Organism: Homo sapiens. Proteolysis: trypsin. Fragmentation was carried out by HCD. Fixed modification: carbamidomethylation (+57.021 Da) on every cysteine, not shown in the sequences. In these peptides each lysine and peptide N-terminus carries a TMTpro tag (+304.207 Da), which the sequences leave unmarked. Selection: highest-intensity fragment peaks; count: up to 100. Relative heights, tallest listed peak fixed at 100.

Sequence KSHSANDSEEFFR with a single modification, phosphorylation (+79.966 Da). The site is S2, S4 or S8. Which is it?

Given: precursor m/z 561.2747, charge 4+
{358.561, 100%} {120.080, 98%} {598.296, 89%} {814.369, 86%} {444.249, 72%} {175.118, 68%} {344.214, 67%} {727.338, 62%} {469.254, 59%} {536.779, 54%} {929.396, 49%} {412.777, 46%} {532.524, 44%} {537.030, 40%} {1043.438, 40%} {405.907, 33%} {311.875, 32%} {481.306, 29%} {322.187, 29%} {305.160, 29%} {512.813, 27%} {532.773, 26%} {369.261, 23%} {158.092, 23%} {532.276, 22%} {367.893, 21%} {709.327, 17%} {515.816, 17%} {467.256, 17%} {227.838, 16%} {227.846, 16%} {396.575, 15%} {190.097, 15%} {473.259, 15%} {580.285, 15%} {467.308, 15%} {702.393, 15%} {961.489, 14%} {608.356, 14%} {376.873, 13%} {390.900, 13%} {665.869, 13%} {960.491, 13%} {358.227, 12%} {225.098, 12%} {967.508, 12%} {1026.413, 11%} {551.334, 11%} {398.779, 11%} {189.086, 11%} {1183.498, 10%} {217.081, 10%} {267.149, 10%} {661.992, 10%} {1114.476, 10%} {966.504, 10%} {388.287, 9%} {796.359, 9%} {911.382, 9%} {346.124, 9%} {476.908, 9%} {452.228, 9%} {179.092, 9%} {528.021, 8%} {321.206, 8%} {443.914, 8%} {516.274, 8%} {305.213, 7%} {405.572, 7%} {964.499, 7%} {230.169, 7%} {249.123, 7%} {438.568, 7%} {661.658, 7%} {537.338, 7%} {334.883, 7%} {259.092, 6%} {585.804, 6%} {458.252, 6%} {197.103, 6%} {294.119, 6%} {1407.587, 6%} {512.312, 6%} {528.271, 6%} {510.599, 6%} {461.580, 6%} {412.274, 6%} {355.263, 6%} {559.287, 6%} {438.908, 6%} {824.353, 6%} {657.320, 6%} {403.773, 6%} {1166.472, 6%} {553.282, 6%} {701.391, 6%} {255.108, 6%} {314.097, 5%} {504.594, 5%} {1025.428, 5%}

It is on S4, making the peptide KSHS(ph)ANDSEEFFR. The assignment to S4 agrees with b3^3 at 321.206, b2^2 at 412.777 and b3^2 at 481.306, while the assignment to S2 does not. The ion evidence from b4^3 at 376.873, y7 at 929.396 and y8 at 1043.438 matches a modified S4 and not a modification on S8.

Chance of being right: 98%
Interpreted peaks:
* 175.118 = y1 +R
* 322.187 = y2 +F
* 469.254 = y3 +F
* 598.296 = y4 +E
* 727.338 = y5 +E
* 814.369 = y6 +S
* 929.396 = y7 +D
* 1043.438 = y8 +N
* 1114.476 = y9 +A
* 369.261 = b1^2 +K
* 412.777 = b2^2 +S
* 481.306 = b3^2 +H
* 321.206 = b3^3
* 376.873 = b4^3 +S(ph)
* 438.568 = b6^3 +AN
* 476.908 = b7^3 +D
* 158.092 = y1-NH3
* 305.160 = y2-NH3
* 452.228 = y3-NH3
* 580.285 = y4-H2O
* 709.327 = y5-H2O
* 796.359 = y6-H2O
* 911.382 = y7-H2O
* 1025.428 = y8-H2O
* 1026.413 = y8-NH3
* 1183.498 = y10-H3PO4
* 1407.587 = y12-H3PO4
* 403.773 = b2-H2O^2
* 515.816 = b4-H3PO4^2
* 551.334 = b5-H3PO4^2
* 608.356 = b6-H3PO4^2
* 665.869 = b7-H3PO4^2
* 536.779 = prec-H3PO4^4
* 189.086 = int SE-CO
* 197.103 = int SH-CO
* 217.081 = int SE
* 225.098 = int SH
* 259.092 = int EE
* 346.124 = int SEE
* 120.080 = imm. F
* 305.213 = whole tag
* 537.030 = prec-H3PO4^4 13C